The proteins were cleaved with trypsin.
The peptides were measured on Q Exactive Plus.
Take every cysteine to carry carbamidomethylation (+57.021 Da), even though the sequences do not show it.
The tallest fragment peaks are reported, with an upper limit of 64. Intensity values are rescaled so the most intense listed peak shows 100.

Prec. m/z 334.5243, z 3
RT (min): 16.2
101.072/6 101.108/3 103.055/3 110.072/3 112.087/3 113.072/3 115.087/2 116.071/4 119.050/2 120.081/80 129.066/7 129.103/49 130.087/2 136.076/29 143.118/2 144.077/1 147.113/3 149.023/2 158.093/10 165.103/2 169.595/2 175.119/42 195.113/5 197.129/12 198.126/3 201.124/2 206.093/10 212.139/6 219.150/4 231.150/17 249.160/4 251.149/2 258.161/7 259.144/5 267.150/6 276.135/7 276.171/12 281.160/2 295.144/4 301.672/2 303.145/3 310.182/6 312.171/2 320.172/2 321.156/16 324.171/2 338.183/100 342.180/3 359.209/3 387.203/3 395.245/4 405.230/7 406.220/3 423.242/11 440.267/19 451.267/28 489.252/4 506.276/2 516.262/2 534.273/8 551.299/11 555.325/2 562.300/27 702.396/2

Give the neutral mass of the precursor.
M = (m/z − 1.00728) × 3 = 1000.551 Da.

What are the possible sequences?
{"KFFQIYR": "very high"}

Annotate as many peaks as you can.
y2 338.183; immonium F 120.081; y1 175.119; immonium Y 136.076; y3 451.267; y4-NH3 562.300; y2-NH3 321.156; b2 276.171; b3 423.242; b4 551.299; y1-NH3 158.093; b4-NH3 534.273; b2-H2O 258.161; b3-H2O 405.230; internal FQ 276.135; immonium Q 101.072; b4-H2O++ 267.150; b2-NH3 259.144; internal FF 295.144; a3 395.245; a1 101.108; immonium R-NH3 112.087; y2++ 169.595; y2-H2O 320.172